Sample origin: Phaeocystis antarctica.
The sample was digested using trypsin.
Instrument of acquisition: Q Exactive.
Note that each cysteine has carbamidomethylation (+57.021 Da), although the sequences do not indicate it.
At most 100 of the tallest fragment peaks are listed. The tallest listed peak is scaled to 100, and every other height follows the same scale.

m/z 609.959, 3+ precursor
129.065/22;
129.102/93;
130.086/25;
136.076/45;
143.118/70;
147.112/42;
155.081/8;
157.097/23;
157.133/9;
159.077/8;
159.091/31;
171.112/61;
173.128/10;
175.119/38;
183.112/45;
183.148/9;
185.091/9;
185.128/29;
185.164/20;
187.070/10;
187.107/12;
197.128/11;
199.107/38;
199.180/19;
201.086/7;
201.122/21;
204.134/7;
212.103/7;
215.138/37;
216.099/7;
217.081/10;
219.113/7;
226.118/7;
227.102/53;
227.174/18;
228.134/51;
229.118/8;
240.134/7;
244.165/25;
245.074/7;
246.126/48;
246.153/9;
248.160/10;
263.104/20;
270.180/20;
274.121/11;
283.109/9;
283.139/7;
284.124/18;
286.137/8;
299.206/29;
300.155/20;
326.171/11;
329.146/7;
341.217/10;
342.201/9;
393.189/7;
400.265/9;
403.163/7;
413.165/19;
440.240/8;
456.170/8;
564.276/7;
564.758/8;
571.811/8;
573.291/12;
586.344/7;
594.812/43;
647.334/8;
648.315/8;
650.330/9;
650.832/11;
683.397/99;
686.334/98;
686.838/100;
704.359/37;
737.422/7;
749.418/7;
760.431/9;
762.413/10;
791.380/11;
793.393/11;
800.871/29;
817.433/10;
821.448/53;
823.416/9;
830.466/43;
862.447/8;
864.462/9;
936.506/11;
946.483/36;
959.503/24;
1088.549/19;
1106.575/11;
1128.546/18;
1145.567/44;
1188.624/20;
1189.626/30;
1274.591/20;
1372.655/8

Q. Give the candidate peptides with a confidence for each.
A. GAVGGDPEGEEFPWRPK
How sure: confident, 99%

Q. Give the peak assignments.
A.
147.112  y1
244.165  y2
400.265  y3
586.344  y4
683.397  y5
342.201  y5²⁺
830.466  y6
959.503  y7
1088.549  y8
1145.567  y9
573.291  y9²⁺
686.334  y11²⁺
800.871  y14²⁺
129.065  b2
228.134  b3
129.102  y1-H2O
130.086  y1-NH3
1128.546  y9-NH3
284.124  internal PEG
329.146  internal VGGD
413.165  internal PEGE
440.240  internal PWR
159.091  imm W
686.838  y11²⁺ M+1

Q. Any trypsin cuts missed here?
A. No.

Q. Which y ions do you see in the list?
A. y1, y2, y3, y4, y5, y6, y7, y8, y9, y11 and y14.

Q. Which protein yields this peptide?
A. Thioredoxin domain-containing protein (PANT1444_LOCUS3038, A0A7S0E2L2), residues 273 to 289.